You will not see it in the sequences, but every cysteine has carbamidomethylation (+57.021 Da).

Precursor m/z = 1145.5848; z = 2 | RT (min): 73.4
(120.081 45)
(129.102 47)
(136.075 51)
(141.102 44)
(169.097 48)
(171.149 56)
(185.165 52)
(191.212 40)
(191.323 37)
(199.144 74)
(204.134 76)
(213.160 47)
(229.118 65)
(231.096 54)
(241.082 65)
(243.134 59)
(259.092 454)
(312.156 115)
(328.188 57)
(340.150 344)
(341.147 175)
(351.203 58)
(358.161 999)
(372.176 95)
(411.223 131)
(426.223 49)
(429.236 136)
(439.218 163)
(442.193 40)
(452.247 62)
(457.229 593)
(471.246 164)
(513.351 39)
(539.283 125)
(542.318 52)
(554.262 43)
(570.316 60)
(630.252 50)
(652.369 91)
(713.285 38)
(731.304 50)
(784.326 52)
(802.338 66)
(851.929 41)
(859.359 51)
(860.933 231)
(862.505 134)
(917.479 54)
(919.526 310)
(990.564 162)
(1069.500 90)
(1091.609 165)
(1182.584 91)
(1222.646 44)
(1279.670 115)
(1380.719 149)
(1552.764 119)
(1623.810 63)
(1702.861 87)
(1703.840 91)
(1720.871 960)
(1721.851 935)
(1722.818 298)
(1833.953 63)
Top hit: EEVVIPAGDTGMTAGPILSTFGK
P(correct): 99%
Modified residues: none
Calculated monoisotopic mass: 2289.1562 Da
Matched intensity: 73%
Measured neutral mass: 2289.155 Da
Termini: one end was not made by the enzyme
Order taken from the database: G8-D9, P16-I17, G22-K23
What each peak is: 358.16: b3; 1720.87: y18; 457.23: b4; 259.09: b2; 340.15: b3-H2O; 919.53: y9; 860.93: y18 2+; 341.15: internal PAGD; 1091.61: y11; 439.22: b4-H2O; 990.56: y10; 1380.72: y14; 429.24: a4; 862.51: y8; 539.28: y5; 1552.76: y16; 1279.67: y13; 652.37: y6; 1703.84: y18-NH3; 1702.86: y18-H2O; 204.13: y2; 199.14: internal VV; 241.08: b2-H2O; 229.12: internal EV; 1623.81: y17; 1833.95: y19; 452.25: y4; 570.32: b5; 351.20: y3; 328.19: internal EVV; 171.15: internal VV-CO; 231.10: a2; 917.48: y19 2+; 542.32: a5; 185.17: internal VI-CO; 169.10: internal PA; 213.16: internal VI; 129.10: y1-H2O; 120.08: imm. F; 141.10: internal PA-CO; 1222.65: y12; 851.93: y18-H2O 2+; 442.19: internal PAGDT

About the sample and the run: The sample: organism: Metallosphaera javensis; material: whole cells; treatment: none (host monoculture). For digestion, trypsin was used. These are HCD spectra acquired on Orbitrap Exploris 480.